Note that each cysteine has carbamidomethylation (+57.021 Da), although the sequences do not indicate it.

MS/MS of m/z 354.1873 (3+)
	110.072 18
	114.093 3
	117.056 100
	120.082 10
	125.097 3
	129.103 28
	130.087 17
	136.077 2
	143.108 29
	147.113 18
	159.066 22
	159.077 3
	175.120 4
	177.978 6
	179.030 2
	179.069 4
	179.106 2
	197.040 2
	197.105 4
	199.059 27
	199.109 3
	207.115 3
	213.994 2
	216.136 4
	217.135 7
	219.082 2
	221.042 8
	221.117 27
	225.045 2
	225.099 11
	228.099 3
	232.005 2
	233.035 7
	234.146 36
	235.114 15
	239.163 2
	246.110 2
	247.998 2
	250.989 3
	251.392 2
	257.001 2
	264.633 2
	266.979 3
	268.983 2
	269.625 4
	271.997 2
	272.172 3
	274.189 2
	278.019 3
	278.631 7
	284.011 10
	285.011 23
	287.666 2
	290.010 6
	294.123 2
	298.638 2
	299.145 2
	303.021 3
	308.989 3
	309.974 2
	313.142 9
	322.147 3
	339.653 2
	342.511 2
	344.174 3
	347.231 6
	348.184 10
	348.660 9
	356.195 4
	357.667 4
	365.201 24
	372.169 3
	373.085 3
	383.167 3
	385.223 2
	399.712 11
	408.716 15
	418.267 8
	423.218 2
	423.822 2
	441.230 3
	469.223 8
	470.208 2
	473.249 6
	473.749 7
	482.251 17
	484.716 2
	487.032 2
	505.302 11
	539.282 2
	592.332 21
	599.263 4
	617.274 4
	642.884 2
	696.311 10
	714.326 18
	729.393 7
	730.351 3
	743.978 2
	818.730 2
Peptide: PFSHSSAISK
P(correct): 99%
Molecular formula: C47H73N13O15
Theoretical neutral mass: 1059.5349 Da
Precursor error: +4.9 ppm
Share of listed intensity explained: 51%
Protein: Homer protein homolog 1 (HOMER1, Q86YM7)
Protein's organism: Homo sapiens
Observed mass: 1059.540 Da
Residues the ladder does not order: none
Assigned peaks:
mz,ion
234.146,y2
129.103,y1-H2O
365.201,y7^2
592.332,y6
147.113,y1
110.072,imm(H)
714.326,b7
130.087,y1-NH3
482.251,y9^2
235.114,b4^2
408.716,y8^2
399.712,y8-H2O^2
505.302,y5
225.099,int(SH)
120.082,imm(F)
348.184,parent-H2O^3
696.311,b7-H2O
348.660,b7-H2O^2
313.142,b6-H2O^2
469.223,b4
418.267,y4
217.135,a2
278.631,b5^2
729.393,y7
347.231,y3
473.249,y9-H2O^2
216.136,y2-H2O
357.667,b7^2
269.625,b5-H2O^2
356.195,y7-H2O^2
197.105,int(SH-CO)
372.169,int(FSH)
441.230,a4
228.099,int(SSA-H2O)
322.147,b6^2
159.077,int(SA)
383.167,int(HSSA)
246.110,int(SSA)
287.666,y6-H2O^2

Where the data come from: Source organism: Homo sapiens. Fragmentation used: HCD.